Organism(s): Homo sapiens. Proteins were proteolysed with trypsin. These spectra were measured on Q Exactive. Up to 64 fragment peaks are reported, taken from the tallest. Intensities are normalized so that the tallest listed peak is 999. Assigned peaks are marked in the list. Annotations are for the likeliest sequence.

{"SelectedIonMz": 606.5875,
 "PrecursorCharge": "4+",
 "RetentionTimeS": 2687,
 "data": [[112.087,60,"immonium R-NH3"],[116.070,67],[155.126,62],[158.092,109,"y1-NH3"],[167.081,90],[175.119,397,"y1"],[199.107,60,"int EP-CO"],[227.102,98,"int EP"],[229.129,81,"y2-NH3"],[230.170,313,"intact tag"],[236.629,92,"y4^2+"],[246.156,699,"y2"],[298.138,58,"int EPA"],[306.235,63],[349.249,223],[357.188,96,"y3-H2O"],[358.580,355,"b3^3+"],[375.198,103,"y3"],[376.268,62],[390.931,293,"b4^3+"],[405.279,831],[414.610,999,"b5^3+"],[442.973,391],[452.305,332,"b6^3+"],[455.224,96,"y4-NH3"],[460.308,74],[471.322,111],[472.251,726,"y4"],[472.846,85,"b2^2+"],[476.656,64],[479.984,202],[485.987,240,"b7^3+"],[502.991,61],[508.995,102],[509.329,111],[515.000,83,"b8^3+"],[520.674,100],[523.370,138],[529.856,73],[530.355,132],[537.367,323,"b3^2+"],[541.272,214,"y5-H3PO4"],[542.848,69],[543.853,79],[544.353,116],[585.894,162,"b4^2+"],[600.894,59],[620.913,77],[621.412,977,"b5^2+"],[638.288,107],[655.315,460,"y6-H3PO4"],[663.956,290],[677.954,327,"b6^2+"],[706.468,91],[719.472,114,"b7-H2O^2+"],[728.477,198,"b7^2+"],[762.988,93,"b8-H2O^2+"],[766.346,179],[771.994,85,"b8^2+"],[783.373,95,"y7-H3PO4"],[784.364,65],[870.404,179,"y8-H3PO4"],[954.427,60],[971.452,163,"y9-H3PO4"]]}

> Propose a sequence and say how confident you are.
1. [TMT6plex]-K[TMT6plex]K[TMT6plex]EPAITSQNS[Phospho]PEAR (confident)